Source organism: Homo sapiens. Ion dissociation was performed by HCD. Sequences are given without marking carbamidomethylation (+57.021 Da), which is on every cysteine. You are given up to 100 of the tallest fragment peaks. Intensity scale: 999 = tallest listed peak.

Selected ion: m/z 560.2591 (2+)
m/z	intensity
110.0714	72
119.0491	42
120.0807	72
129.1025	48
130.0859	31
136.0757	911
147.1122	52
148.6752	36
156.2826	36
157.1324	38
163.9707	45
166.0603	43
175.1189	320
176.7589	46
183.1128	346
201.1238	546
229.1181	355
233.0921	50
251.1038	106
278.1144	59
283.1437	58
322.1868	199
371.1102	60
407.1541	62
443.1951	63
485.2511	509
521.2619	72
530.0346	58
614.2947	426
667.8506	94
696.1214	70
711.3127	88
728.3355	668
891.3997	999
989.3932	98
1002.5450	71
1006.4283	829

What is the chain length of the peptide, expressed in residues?
The peptide has 8 residues.

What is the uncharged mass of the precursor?
With 1.00728 as the proton mass, (m/z − 1.00728) × 2 = 1118.504 Da.

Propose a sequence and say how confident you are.
LDYNEYFR
Confidence in the match: almost certain, 99%

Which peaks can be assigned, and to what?
120.0807 [immonium F] | 136.0757 [immonium Y] | 175.1189 [y1] | 201.1238 [a2] | 229.1181 [b2] | 278.1144 [int YN] | 322.1868 [y2] | 407.1541 [int YNE] | 485.2511 [y3] | 614.2947 [y4] | 711.3127 [y5-NH3] | 728.3355 [y5] | 891.3997 [y6] | 989.3932 [y7-NH3] | 1006.4283 [y7]

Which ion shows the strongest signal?
Assignment for m/z 891.3997: y6, i.e. the last 6 residues (YNEYFR), charge 1+.

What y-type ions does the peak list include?
y1, y2, y3, y4, y5, y6 and y7.

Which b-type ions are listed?
b2.

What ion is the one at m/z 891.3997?
The ion at m/z 891.3997 is y6, corresponding to the last 6 residues (YNEYFR), charge 1+.